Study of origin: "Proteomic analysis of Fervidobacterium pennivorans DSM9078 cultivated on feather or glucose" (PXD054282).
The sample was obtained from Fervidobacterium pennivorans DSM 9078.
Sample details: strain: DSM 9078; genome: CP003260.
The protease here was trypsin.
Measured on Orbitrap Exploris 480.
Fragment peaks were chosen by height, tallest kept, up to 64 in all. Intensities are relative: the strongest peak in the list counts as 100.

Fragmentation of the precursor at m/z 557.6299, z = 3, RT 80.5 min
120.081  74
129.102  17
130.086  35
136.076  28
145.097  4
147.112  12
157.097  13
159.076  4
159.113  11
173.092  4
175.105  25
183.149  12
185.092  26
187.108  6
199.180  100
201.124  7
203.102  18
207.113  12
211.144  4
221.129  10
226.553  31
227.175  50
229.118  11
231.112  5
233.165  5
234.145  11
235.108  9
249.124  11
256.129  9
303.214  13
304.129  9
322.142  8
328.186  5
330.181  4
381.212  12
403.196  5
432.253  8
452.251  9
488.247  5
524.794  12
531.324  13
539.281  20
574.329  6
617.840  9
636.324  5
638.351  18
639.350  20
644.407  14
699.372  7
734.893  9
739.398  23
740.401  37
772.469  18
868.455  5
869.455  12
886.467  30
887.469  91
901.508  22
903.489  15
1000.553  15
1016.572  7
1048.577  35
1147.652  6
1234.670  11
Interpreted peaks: {"y2": 303.214, "y3": 432.253, "y4": 531.324, "y5": 644.407, "y6": 772.469, "y7": 901.508, "y8": 1048.577, "y8^2": 524.794, "y9": 1147.652, "y9^2": 574.329, "y10": 1234.670, "y10^2": 617.840, "y11^2": 699.372, "y12^2": 734.893, "b2": 203.102, "b2-H2O": 185.092, "b3-H2O": 256.129, "a2": 175.105, "int(AYS-H2O)": 304.129, "int(AYS)": 322.142, "immonium F": 120.081, "immonium Y": 136.076}
Possible identities:
#1 TTAYSVFEQLVEKR | 0.99
Modifications: none
Formula: C75H119N19O24
Calculated mass: 1669.8675 Da
Error: +0.2 ppm
Share of listed intensity explained: 34%
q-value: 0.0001
Protein match: ATPase (Ferpe_0159, H9U9W9)
Position in protein: 353-366
Taxon: Fervidobacterium pennivorans
Likely co-fragmented peptide: LLFTVSAFSK, charge 2, m/z 556.82; its peaks: y1 147.112, b2 227.175, y2 234.145, y3 381.212, y4 452.251, y5 539.281, y6 638.351, y7 739.398, y8 886.467